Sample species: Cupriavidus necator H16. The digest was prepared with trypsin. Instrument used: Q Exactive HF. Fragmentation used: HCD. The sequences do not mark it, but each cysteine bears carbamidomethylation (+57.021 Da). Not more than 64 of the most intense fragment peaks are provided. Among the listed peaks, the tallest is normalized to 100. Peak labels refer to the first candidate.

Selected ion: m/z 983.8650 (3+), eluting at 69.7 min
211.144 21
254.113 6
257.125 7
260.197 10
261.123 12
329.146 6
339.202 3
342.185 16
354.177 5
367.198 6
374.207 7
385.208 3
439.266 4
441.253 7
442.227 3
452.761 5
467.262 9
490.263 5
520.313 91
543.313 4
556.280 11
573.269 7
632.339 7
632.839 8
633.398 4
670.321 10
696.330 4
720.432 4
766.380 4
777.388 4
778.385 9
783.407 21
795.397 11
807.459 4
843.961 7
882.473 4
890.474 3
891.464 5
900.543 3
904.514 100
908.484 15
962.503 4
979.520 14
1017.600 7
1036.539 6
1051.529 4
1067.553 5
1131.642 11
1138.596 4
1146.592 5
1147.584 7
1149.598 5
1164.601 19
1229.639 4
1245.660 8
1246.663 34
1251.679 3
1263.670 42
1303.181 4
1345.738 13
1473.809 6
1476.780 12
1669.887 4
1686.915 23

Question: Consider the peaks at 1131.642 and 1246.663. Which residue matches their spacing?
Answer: The residue matching the gap of 115.021 is aspartate (D), residue mass 115.027.

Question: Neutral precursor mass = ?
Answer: The m/z less the proton mass (1.00728), all multiplied by 3, is 2948.573 Da.

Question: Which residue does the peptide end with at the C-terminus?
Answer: The residue is lysine (K).

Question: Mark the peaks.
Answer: 260.197 y2 +IK, 520.313 y4 +PY, 633.398 y5 +I, 720.432 y6 +S, 807.459 y7 +S, 904.514 y8 +P, 452.761 y8²⁺, 1017.600 y9 +L, 1131.642 y10 +N, 1246.663 y11 +D, 1345.738 y12 +V, 1476.780 y13 +M, 1686.915 y15 +PI, 843.961 y15²⁺, 354.177 b5, 467.262 b6 +L, 696.330 b8 +ND, 795.397 b9 +V, 908.484 b10 +L, 979.520 b11 +A, 1036.539 b12 +G, 1164.601 b13 +Q, 1263.670 b14 +V, 1473.809 b16 +PI, 1229.639 y11-NH3, 1669.887 y15-NH3, 777.388 b9-H2O, 890.474 b10-H2O, 891.464 b10-NH3, 962.503 b11-NH3, 1146.592 b13-H2O, 1147.584 b13-NH3, 1245.660 b14-H2O, 439.266 a6, 211.144 int. PI, 257.125 int. AGQ, 261.123 int. PY, 329.146 int. NDV, 339.202 int. GPAL, 342.185 int. PIM, 374.207 int. IPY, 385.208 int. LPSS, 441.253 int. VPIM, 442.227 int. LNDV, 556.280 int. PIMVD, 670.321 int. PIMVDN

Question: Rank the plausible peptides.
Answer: GAGPALNDVLAGQVPIMVDNLPSSIPYIK - 99%

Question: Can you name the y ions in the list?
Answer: y2, y4, y5, y6, y7, y8, y9, y10, y11, y12, y13 and y15.

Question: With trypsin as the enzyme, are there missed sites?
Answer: It has none.